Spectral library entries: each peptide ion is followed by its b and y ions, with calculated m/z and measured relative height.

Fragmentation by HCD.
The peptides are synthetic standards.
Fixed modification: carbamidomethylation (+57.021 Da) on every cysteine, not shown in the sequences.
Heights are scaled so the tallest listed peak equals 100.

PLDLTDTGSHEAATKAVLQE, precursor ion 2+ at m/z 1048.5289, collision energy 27
| 148.060 | 3 | = y1
| 211.144 | 7 | = b2
| 276.119 | 26 | = y2
| 326.171 | 36 | = b3
| 389.203 | 29 | = y3
| 439.255 | 17 | = b4
| 488.271 | 7 | = y4
| 540.303 | 11 | = b5
| 559.309 | 8 | = y5
| 619.288 | 3 | = b12++
| 654.807 | 3 | = b13++
| 655.330 | 32 | = b6
| 687.404 | 12 | = y6
| 705.331 | 6 | = b14++
| 721.368 | 4 | = y14++
| 756.377 | 7 | = b7
| 769.378 | 17 | = b15++
| 778.881 | 3 | = y15++
| 788.451 | 14 | = y7
| 804.897 | 55 | = b16++
| 813.399 | 3 | = b8
| 829.405 | 7 | = y16++
| 854.431 | 93 | = b17++
| 859.488 | 11 | = y8
| 885.947 | 20 | = y17++
| 900.431 | 5 | = b9
| 910.973 | 90 | = b18++
| 930.525 | 12 | = y9
| 943.461 | 20 | = y18++
| 975.002 | 100 | = b19++
| 1000.003 | 10 | = y19++
| 1037.490 | 9 | = b10
| 1059.568 | 10 | = y10
| 1166.532 | 20 | = b11
| 1196.627 | 8 | = y11
| 1237.570 | 16 | = b12
| 1283.659 | 4 | = y12
| 1308.607 | 22 | = b13
| 1340.680 | 9 | = y13
| 1409.654 | 15 | = b14
| 1441.728 | 16 | = y14
| 1537.749 | 10 | = b15
| 1556.755 | 6 | = y15
| 1608.786 | 6 | = b16
| 1657.803 | 7 | = y16
| 1707.855 | 17 | = b17
| 1820.939 | 6 | = b18

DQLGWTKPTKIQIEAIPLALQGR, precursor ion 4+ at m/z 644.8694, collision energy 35
| 175.119 | 10 | = y1
| 232.140 | 12 | = y2
| 237.145 | 5 | = y4++
| 244.093 | 68 | = b2
| 272.664 | 2 | = y5++
| 357.177 | 18 | = b3
| 360.199 | 32 | = y3
| 377.732 | 99 | = y7++
| 414.198 | 15 | = b4
| 473.283 | 43 | = y4
| 544.320 | 100 | = y5
| 546.966 | 2 | = b14+++
| 570.646 | 3 | = b15+++
| 600.278 | 8 | = b5
| 634.854 | 2 | = b11++
| 657.404 | 34 | = y6
| 678.386 | 2 | = b18+++
| 698.883 | 5 | = b12++
| 701.325 | 6 | = b6
| 711.427 | 2 | = y13++
| 754.457 | 84 | = y7
| 778.462 | 2 | = y21+++
| 782.446 | 1 | = b21+++
| 819.946 | 4 | = b14++
| 829.420 | 2 | = b7
| 855.465 | 18 | = b15++
| 912.007 | 11 | = b16++
| 960.533 | 2 | = b17++
| 1110.647 | 4 | = y20++
| 1155.616 | 1 | = b10
| 1268.700 | 1 | = b11

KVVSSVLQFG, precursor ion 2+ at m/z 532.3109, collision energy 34
| 223.108 | 100 | = y2
| 327.239 | 11 | = b3
| 351.166 | 9 | = y3
| 357.231 | 9 | = b7++
| 501.303 | 15 | = b5
| 600.372 | 73 | = b6
| 713.456 | 50 | = b7
| 841.514 | 53 | = b8

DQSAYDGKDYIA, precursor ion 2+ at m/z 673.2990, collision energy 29
| 203.139 | 12 | = y2
| 244.093 | 100 | = b2
| 331.125 | 28 | = b3
| 402.162 | 13 | = b4
| 565.225 | 6 | = b5
| 609.324 | 14 | = y5
| 666.346 | 11 | = y6
| 781.373 | 46 | = y7
| 944.436 | 57 | = y8
| 980.396 | 19 | = b9
| 1015.473 | 23 | = y9
| 1102.505 | 46 | = y10
| 1143.459 | 63 | = b10

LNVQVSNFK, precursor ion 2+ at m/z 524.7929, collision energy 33
| 147.113 | 32 | = y1
| 228.134 | 100 | = b2
| 294.181 | 17 | = y2
| 327.203 | 19 | = b3
| 408.224 | 13 | = y3
| 455.261 | 3 | = b4
| 495.256 | 51 | = y4
| 594.325 | 54 | = y5
| 722.383 | 47 | = y6
| 821.452 | 48 | = y7
| 935.495 | 21 | = y8

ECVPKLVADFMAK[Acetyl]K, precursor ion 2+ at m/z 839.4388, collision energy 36
| 147.113 | 24 | = y1
| 290.081 | 89 | = b2
| 317.218 | 100 | = y2
| 388.255 | 36 | = y3
| 389.149 | 5 | = b3
| 519.296 | 18 | = y4
| 596.842 | 4 | = y10++
| 645.368 | 10 | = y11++
| 666.364 | 30 | = y5
| 727.381 | 10 | = b6
| 781.391 | 14 | = y6
| 826.449 | 5 | = b7
| 852.428 | 33 | = y7
| 951.497 | 31 | = y8
| 1012.513 | 4 | = b9
| 1064.581 | 42 | = y9
| 1192.676 | 5 | = y10
| 1289.729 | 53 | = y11

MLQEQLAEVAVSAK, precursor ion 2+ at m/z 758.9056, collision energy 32
| 147.113 | 26 | = y1
| 218.150 | 14 | = y2
| 245.132 | 40 | = b2
| 305.182 | 70 | = y3
| 373.190 | 53 | = b3
| 404.250 | 29 | = y4
| 475.287 | 48 | = y5
| 502.233 | 19 | = b4
| 508.293 | 2 | = y10++
| 574.356 | 34 | = y6
| 630.292 | 9 | = b5
| 693.385 | 3 | = y13++
| 703.398 | 45 | = y7
| 743.376 | 10 | = b6
| 774.436 | 100 | = y8
| 814.413 | 3 | = b7
| 887.520 | 68 | = y9
| 943.455 | 3 | = b8
| 1015.578 | 44 | = y10
| 1113.561 | 3 | = b10
| 1144.621 | 61 | = y11
| 1272.679 | 25 | = y12

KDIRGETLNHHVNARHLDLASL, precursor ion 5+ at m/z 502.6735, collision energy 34
| 110.071 | 66 | = H immonium
| 132.102 | 100 | = y1
| 219.134 | 71 | = y2
| 244.129 | 6 | = b2
| 400.717 | 1 | = b7++
| 434.562 | 7 | = b11+++
| 457.259 | 1 | = b8++
| 467.585 | 4 | = b12+++
| 514.280 | 4 | = b9++
| 581.312 | 1 | = b15+++
| 582.810 | 15 | = b10++
| 626.998 | 4 | = b16+++
| 651.339 | 6 | = b11++
| 664.693 | 2 | = b17+++
| 699.378 | 1 | = b6
| 700.873 | 2 | = b12++
| 703.035 | 69 | = b18+++
| 740.730 | 16 | = b19+++
| 764.409 | 7 | = b20+++
| 1027.553 | 2 | = b9

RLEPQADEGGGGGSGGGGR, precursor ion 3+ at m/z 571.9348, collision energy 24
| 175.119 | 1 | = y1
| 232.140 | 2 | = y2
| 245.622 | 7 | = y6++
| 270.192 | 7 | = b2
| 274.133 | 5 | = y7++
| 289.162 | 5 | = y3
| 302.644 | 8 | = y8++
| 312.677 | 24 | = b5++
| 331.154 | 25 | = y9++
| 346.183 | 19 | = y4
| 348.195 | 16 | = b6++
| 359.665 | 28 | = y10++
| 388.176 | 44 | = y11++
| 399.235 | 100 | = b3
| 403.205 | 73 | = y5
| 405.709 | 18 | = b7++
| 452.697 | 11 | = y12++
| 470.230 | 24 | = b8++
| 490.237 | 48 | = y6
| 496.288 | 4 | = b4
| 498.741 | 34 | = b9++
| 510.210 | 8 | = y13++
| 527.252 | 34 | = b10++
| 545.729 | 8 | = y14++
| 547.258 | 65 | = y7
| 555.762 | 30 | = b11++
| 584.273 | 21 | = b12++
| 604.280 | 71 | = y8
| 612.784 | 14 | = b13++
| 624.346 | 59 | = b5
| 656.300 | 10 | = b14++
| 658.285 | 34 | = y16++
| 661.301 | 57 | = y9
| 684.811 | 2 | = b15++
| 695.383 | 47 | = b6
| 713.321 | 1 | = b16++
| 718.323 | 51 | = y10
| 775.344 | 79 | = y11
| 810.410 | 49 | = b7
| 904.387 | 14 | = y12
| 939.453 | 40 | = b8
| 996.474 | 23 | = b9
| 1019.414 | 9 | = y13
| 1053.496 | 17 | = b10
| 1090.451 | 4 | = y14
| 1110.517 | 7 | = b11
| 1167.539 | 2 | = b12
| 1224.560 | 2 | = b13

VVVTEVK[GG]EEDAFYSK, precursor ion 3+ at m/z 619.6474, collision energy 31
| 147.113 | 11 | = y1
| 199.144 | 100 | = b2
| 234.145 | 36 | = y2
| 298.213 | 7 | = b3
| 397.208 | 32 | = y3
| 399.260 | 2 | = b4
| 528.303 | 5 | = b5
| 544.277 | 17 | = y4
| 615.314 | 21 | = y5
| 615.786 | 33 | = y9++
| 627.371 | 1 | = b6
| 665.320 | 39 | = y10++
| 729.841 | 9 | = y11++
| 730.341 | 31 | = y6
| 780.365 | 36 | = y12++
| 812.399 | 3 | = b13++
| 829.899 | 34 | = y13++
| 859.383 | 29 | = y7
| 879.433 | 4 | = y14++
| 988.426 | 57 | = y8
| 1230.564 | 32 | = y9
| 1329.632 | 10 | = y10
| 1458.675 | 4 | = y11
| 1559.722 | 1 | = y12

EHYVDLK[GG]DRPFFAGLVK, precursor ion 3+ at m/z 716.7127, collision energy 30
| 147.113 | 29 | = y1
| 244.166 | 2 | = y5++
| 246.181 | 17 | = y2
| 267.109 | 66 | = b2
| 359.265 | 2 | = y3
| 416.287 | 4 | = y4
| 430.172 | 29 | = b3
| 487.324 | 3 | = y5
| 517.811 | 5 | = y9++
| 529.241 | 5 | = b4
| 575.324 | 3 | = y10++
| 635.812 | 2 | = b9++
| 644.267 | 4 | = b5
| 696.393 | 6 | = y11++
| 752.935 | 26 | = y12++
| 757.352 | 2 | = b6
| 810.449 | 36 | = y13++
| 859.983 | 56 | = y14++
| 878.513 | 6 | = y8
| 895.436 | 14 | = b14++
| 941.515 | 100 | = y15++
| 951.979 | 8 | = b15++
| 1034.615 | 4 | = y9